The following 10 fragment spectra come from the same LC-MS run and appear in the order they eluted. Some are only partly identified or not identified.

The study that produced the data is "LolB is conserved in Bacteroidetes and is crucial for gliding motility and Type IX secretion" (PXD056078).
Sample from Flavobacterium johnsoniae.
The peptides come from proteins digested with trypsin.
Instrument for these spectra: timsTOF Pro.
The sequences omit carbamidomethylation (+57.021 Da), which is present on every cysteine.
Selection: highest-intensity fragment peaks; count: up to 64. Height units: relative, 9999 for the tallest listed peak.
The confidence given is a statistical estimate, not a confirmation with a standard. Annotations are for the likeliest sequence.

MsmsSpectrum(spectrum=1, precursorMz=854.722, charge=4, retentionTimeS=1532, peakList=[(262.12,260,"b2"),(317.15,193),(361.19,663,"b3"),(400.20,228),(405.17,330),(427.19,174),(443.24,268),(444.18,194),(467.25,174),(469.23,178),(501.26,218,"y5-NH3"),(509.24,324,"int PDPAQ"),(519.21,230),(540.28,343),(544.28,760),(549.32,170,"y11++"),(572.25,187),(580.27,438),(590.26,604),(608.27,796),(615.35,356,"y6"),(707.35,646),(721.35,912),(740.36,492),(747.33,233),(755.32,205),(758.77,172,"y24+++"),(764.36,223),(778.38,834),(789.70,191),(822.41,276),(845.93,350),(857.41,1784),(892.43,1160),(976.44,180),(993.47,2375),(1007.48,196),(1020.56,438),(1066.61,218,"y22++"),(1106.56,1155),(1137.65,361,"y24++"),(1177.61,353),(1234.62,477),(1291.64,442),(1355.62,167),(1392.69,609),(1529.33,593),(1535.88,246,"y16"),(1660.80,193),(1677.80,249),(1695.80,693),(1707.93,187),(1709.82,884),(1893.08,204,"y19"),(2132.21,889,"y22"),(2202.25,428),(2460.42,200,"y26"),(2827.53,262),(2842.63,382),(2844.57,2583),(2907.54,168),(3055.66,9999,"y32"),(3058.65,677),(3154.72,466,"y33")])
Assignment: NFVPDPAQSSVAAPAAQTKPAAAKPAVSKPAAQTK (0.90)
PTMs: none | Theoretical neutral mass: 3414.8260 Da | Neutral mass: 3414.859 Da

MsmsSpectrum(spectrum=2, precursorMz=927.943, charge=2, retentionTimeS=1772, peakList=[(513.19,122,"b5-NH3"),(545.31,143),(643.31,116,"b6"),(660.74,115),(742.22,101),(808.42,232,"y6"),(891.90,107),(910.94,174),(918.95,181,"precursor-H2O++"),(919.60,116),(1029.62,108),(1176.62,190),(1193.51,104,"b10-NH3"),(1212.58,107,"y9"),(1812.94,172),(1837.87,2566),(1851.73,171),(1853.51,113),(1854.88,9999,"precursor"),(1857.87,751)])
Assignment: QSEANIQFEYMPNRK (0.60); or none of these (0.40)
Neutral mass: 1853.871 Da

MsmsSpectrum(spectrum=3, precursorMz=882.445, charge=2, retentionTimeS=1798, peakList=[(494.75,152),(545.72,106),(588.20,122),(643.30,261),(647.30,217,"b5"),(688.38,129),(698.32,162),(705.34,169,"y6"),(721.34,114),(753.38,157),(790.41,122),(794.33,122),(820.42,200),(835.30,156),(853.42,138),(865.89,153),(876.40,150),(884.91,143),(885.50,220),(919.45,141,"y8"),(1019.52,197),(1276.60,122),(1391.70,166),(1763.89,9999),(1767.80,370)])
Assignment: MKLNCVVVDDSSIQR (0.60); or none of these (0.40)
Neutral mass: 1762.875 Da

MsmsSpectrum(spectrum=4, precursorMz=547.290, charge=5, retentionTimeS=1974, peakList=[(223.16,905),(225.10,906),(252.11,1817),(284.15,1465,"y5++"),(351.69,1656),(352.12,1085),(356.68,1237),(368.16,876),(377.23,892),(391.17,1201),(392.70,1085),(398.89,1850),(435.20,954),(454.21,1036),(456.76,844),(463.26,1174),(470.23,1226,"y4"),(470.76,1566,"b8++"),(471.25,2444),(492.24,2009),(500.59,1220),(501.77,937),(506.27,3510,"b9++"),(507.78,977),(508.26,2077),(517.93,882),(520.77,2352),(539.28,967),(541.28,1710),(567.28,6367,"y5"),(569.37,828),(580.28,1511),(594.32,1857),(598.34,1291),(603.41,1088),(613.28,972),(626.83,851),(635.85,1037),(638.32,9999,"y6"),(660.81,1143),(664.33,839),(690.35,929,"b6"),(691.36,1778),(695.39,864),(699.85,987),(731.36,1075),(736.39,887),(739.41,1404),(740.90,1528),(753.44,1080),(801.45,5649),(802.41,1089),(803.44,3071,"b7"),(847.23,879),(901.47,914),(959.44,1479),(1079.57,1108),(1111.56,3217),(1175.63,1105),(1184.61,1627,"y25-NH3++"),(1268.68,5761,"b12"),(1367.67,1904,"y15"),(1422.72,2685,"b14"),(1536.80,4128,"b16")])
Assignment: LPHNIDLHAVTGPGGGATSSLVAPGHEK (0.90)
PTMs: none | Theoretical neutral mass: 2731.4042 Da | Neutral mass: 2731.414 Da

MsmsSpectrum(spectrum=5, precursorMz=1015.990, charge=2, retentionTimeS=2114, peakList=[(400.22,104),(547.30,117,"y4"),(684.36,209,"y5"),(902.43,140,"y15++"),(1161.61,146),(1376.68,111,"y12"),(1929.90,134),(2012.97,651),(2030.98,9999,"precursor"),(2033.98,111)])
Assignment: INYYTSGANSYLHFQPR (0.90)
PTMs: none | Theoretical neutral mass: 2029.9646 Da | Neutral mass: 2029.965 Da

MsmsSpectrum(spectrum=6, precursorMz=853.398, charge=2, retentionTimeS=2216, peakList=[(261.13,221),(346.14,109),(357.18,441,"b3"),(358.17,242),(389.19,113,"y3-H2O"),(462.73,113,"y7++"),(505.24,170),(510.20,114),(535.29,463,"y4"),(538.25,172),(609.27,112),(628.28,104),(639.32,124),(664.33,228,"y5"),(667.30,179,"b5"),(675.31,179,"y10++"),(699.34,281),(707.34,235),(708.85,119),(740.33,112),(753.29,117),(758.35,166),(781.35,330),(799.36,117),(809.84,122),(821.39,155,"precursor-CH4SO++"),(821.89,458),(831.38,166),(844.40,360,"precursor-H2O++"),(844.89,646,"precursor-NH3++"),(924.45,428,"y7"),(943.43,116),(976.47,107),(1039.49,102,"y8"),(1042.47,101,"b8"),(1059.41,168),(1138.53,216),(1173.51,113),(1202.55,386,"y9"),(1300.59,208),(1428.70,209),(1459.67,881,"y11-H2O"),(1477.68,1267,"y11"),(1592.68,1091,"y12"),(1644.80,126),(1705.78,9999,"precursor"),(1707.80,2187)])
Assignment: IDQFYDM[Oxidation]IEKEMK (0.99)
PTMs: oxidation on M7 | Theoretical neutral mass: 1704.7739 Da | Neutral mass: 1704.781 Da

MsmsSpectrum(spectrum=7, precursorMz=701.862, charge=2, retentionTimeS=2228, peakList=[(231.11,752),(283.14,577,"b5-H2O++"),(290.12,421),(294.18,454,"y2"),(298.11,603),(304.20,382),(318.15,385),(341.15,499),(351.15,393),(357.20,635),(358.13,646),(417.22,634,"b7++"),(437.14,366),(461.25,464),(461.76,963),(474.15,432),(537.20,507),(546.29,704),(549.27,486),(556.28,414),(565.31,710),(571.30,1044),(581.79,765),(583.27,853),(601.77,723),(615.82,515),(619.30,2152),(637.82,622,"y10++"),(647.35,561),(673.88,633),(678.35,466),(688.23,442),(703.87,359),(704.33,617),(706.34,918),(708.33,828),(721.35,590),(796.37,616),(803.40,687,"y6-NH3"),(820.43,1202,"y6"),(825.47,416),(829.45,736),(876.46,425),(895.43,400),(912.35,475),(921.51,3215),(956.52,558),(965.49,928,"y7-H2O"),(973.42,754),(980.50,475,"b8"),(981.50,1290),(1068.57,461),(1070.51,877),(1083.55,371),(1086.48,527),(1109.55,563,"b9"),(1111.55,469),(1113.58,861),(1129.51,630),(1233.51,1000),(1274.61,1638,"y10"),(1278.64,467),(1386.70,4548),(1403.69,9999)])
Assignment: KSGFYHLFEFK (0.90)
PTMs: none | Theoretical neutral mass: 1401.7081 Da | Neutral mass: 1401.709 Da

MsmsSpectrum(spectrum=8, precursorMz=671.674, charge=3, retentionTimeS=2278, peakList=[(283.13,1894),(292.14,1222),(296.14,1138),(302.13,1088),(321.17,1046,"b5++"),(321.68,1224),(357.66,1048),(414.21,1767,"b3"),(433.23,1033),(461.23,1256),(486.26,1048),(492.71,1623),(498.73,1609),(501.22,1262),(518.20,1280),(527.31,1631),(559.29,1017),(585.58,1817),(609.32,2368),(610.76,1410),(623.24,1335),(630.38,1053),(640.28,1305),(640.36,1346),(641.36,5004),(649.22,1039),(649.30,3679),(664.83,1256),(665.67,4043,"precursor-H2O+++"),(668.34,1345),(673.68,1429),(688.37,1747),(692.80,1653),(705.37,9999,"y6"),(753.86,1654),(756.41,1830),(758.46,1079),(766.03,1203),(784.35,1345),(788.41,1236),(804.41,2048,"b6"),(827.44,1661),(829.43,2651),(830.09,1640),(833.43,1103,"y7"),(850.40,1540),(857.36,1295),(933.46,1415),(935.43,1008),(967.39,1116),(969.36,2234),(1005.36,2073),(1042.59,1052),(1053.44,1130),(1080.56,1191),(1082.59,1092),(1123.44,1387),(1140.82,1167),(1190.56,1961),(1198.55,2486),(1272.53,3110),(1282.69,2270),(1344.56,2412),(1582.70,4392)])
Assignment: HYILNYQFTQPGQTFR (0.90)
PTMs: none | Theoretical neutral mass: 2011.9904 Da | Neutral mass: 2012.000 Da

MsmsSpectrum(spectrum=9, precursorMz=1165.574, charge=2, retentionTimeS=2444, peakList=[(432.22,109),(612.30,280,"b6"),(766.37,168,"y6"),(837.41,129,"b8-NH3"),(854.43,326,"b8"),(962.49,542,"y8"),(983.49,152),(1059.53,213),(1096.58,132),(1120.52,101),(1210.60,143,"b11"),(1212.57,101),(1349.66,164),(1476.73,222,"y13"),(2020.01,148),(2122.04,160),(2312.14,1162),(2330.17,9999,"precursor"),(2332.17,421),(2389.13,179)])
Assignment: VNNNGIEIQLDGTPVQTENFK (0.90)
PTMs: none | Theoretical neutral mass: 2329.1550 Da | Neutral mass: 2329.133 Da

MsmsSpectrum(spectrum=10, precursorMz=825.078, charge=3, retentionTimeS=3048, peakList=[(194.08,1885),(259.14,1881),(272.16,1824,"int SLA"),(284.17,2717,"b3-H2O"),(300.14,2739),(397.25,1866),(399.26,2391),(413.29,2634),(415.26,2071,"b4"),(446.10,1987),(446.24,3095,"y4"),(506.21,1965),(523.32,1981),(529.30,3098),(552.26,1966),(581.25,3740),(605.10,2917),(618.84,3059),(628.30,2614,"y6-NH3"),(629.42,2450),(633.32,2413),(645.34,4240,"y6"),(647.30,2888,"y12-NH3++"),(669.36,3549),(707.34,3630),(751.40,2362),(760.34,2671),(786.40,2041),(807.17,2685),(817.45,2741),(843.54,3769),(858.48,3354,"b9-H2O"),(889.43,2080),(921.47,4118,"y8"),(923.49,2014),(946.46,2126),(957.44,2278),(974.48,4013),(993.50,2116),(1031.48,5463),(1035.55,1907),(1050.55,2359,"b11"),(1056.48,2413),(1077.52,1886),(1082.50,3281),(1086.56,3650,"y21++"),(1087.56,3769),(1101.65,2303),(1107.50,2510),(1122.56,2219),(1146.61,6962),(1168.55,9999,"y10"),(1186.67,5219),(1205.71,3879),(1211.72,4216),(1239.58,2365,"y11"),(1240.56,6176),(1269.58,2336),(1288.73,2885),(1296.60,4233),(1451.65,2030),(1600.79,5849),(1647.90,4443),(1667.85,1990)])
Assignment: TISIIGSGFSSLAASCYLAQQGNK (0.90)
PTMs: only the fixed ones | Theoretical neutral mass: 2472.2319 Da | Neutral mass: 2472.212 Da